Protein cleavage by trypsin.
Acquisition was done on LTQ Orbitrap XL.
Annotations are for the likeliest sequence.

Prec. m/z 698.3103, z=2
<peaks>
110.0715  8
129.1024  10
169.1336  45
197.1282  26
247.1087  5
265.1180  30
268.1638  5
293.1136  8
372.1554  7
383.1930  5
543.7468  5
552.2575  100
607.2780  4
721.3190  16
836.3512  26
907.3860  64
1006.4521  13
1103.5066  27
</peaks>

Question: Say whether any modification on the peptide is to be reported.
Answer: None.

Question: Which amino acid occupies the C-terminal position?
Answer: Arginine, symbol R.

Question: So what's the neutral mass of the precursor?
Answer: 1394.606 Da, the result of (m/z minus 1.00728) times 2.

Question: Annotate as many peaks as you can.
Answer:
- y6, 607.2780
- y7, 721.3190
- y8, 836.3512
- y9, 907.3860
- y10, 1006.4521
- y11, 1103.5066
- y11^2, 552.2575
- b2, 293.1136
- y11-NH3^2, 543.7468
- b3-H2O, 372.1554
- a2, 265.1180
- internal-PV-CO, 169.1336
- internal-PV, 197.1282
- internal-PVA, 268.1638
- internal-PVAD, 383.1930

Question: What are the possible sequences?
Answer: EYPVADNSSNSGR, 99%

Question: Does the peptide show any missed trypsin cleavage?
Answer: It has none.